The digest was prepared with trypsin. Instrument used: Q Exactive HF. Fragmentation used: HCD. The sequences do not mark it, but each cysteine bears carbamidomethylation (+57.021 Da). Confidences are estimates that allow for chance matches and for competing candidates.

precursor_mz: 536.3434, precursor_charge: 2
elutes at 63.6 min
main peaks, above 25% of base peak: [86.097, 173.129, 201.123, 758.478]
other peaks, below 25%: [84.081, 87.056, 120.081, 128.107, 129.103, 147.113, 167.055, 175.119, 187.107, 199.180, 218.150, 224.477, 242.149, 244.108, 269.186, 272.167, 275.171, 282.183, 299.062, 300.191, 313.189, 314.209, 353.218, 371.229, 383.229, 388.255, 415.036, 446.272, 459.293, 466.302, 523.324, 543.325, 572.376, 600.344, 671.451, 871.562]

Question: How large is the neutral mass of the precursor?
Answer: It comes to 1070.672 Da, via (m/z − 1.00728) × 2.

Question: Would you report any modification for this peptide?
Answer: Negative.

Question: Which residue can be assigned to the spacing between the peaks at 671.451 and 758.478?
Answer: Spacing 87.027 -> serine (S), residue mass 87.032.

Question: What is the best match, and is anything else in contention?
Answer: SLLSVLALGAK, 99%

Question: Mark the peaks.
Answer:
- imm(K-NH3), 84.081
- imm(L/I), 86.097
- y1-H2O, 129.103
- y1, 147.113
- a2, 173.129
- internal SV, 187.107
- b2, 201.123
- y2, 218.150
- internal ALG, 242.149
- y3, 275.171
- internal LSV-H2O, 282.183
- internal LSV, 300.191
- internal ALGA, 313.189
- b3, 314.209
- y4-NH3, 371.229
- b4-H2O, 383.229
- y4, 388.255
- y5, 459.293
- y6, 572.376
- y7, 671.451
- y8, 758.478
- y9, 871.562

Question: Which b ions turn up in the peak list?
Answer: b2 and b3.

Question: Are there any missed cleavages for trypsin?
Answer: Count: 0.

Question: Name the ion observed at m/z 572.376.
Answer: m/z 572.376 is y6: the last 6 residues (LALGAK), charge 1+.

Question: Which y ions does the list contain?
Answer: y1, y2, y3, y4, y5, y6, y7, y8 and y9.